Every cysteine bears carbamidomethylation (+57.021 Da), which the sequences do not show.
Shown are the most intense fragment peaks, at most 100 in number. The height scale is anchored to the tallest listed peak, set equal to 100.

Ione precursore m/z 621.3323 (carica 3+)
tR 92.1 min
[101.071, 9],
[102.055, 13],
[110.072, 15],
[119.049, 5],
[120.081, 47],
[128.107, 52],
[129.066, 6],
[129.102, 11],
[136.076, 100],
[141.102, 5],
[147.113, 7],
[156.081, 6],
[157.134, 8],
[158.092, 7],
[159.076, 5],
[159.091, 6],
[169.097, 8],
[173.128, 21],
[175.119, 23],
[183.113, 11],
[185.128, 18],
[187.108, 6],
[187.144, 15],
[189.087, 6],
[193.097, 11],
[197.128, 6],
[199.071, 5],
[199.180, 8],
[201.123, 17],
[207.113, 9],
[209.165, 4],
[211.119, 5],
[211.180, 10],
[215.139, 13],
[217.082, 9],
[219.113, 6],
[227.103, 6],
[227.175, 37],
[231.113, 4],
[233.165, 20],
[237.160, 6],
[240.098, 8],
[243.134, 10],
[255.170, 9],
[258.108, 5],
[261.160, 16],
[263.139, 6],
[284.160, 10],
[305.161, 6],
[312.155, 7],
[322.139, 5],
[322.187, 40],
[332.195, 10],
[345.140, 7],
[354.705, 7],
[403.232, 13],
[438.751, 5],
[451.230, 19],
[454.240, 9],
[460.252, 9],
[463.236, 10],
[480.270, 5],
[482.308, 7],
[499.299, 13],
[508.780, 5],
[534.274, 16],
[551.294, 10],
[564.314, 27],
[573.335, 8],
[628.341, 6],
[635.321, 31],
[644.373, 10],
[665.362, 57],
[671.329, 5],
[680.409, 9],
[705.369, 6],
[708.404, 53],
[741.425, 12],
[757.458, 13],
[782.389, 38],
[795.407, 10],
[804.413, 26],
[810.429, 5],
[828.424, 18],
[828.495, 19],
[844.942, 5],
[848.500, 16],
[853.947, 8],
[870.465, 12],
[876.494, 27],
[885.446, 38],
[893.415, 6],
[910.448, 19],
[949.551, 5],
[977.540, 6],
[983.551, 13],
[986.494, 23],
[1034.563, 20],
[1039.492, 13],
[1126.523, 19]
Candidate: (+42.01)-LVARPEPATGYTLEFR (secure)
PTMs: acetylation on the N-terminus
Calculated monoisotopic mass: 1860.9734 Da
Precursor mass error: +0.9 ppm
Bond coverage: 13 of 15
Source protein: Fascin (FSCN1, Q16658)
Organism: Homo sapiens
Neutral mass: 1860.975 Da
Annotated peaks:
- 136.076: imm(Y)
- 665.362: y(5)
- 708.404: b(6)
- 128.107: a(1)
- 120.081: imm(F)
- 322.187: y(2)
- 885.446: y(7)
- 227.175: a(2)
- 564.314: y(4)
- 876.494: b(8)
- 804.413: y(14)++
- 175.119: y(1)
- 986.494: y(8)
- 1034.563: b(10)
- 451.230: y(3)
- 828.424: y(6)
- 848.500: a(8)
- 187.144: int TL-CO
- 102.055: imm(E)
- 403.232: b(7)++
- 215.139: int TL
- 795.407: y(14)-H2O++
- 243.134: int LE
- 454.240: int ARPE
- 680.409: a(6)
- 255.170: b(2)
- 169.097: int PA
- 853.947: y(15)++
- 354.705: b(6)++
- 482.308: b(4)
- 158.092: y(1)-NH3
- 305.161: y(2)-NH3
- 227.103: int PE
- 237.160: b(2)-H2O
- 197.128: int TL-H2O
- 977.540: b(9)
- 141.102: int PA-CO
- 438.751: b(8)++
- 480.270: b(9)-H2O++
- 508.780: b(10)-H2O++
- 322.139: int TGY
- 949.551: a(9)
- 159.076: int TG
- 844.942: y(15)-H2O++

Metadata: Sample species: Homo sapiens. Conditions of this sample: strain: SH-SY5Y; material: cells; genotype: tetracycline-inducible TrkA expression, induced; treatment: NGF, unstimulated control (SILAC mix); method: Q Exactive, triple SILAC labelling; extract: whole proteome, fractionated; silac time points: 0, 24, 48 h; fraction: F6. Proteolysis: trypsin. Fragmentation = HCD.